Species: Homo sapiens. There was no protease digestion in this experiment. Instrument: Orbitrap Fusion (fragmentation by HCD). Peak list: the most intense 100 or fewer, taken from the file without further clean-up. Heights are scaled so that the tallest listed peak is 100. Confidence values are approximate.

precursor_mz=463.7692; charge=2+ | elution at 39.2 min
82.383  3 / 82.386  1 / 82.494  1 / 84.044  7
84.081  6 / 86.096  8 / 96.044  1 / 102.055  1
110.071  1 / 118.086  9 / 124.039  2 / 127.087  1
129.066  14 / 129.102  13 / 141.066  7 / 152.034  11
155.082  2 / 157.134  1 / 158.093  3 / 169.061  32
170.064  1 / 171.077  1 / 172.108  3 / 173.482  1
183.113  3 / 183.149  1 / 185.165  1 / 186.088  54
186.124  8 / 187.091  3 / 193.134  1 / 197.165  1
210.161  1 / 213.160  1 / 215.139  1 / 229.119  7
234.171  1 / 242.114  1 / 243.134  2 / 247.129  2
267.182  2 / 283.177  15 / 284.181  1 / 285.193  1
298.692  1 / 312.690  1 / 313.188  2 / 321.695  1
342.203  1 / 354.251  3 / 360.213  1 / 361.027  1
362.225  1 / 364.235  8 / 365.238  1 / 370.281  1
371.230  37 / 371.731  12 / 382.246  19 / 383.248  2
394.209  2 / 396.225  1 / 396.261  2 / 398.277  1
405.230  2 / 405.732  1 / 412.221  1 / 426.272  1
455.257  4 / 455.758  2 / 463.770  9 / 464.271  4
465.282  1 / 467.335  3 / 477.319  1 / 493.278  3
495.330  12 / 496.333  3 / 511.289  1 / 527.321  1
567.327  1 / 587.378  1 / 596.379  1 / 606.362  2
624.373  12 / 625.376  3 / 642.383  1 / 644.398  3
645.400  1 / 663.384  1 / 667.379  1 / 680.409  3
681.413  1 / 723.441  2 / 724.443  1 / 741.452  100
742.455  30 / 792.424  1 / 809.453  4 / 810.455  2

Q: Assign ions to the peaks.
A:
mz,ion
118.086,y1 +V
247.129,y2 +E
360.213,y3 +I
587.378,y5 +KV
644.398,y6 +G
741.452,y7 +P
371.230,y7^2
186.088,b2 +GQ
567.327,b6
680.409,b7 +I
809.453,b8 +E
405.230,b8^2
229.119,y2-H2O
342.203,y3-H2O
723.441,y7-H2O
362.225,y7-H2O^2
169.061,b2-NH3
663.384,b7-NH3
792.424,b8-NH3
396.225,b8-H2O^2
158.093,a2
455.257,precursor-NH3^2
463.770,precursor^2
127.087,internal-PG-CO
155.082,internal-PG
185.165,internal-VI-CO
186.124,internal-GK
213.160,internal-VI
215.139,internal-IE-CO
243.134,internal-IE
283.177,internal-PGK
285.193,internal-GKV
382.246,internal-PGKV
398.277,internal-GKVI
495.330,internal-PGKVI
624.373,internal-PGKVIE
84.044,imm. E-H2O
84.081,imm. K-NH3
86.096,imm. L/I
102.055,imm. E
170.064,b2-NH3+i
187.091,b2+i
284.181,internal-PGK+i
371.731,y7^2+i
383.248,internal-PGKV+i
405.732,b8^2+i
455.758,precursor-NH3^2+i
464.271,precursor^2+i
496.333,internal-PGKVI+i
625.376,internal-PGKVIE+i
645.400,y6+i
681.413,b7+i
724.443,y7-H2O+i
742.455,y7+i
810.455,b8+i

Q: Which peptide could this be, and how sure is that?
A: GQPGKVIEV
How sure: 99%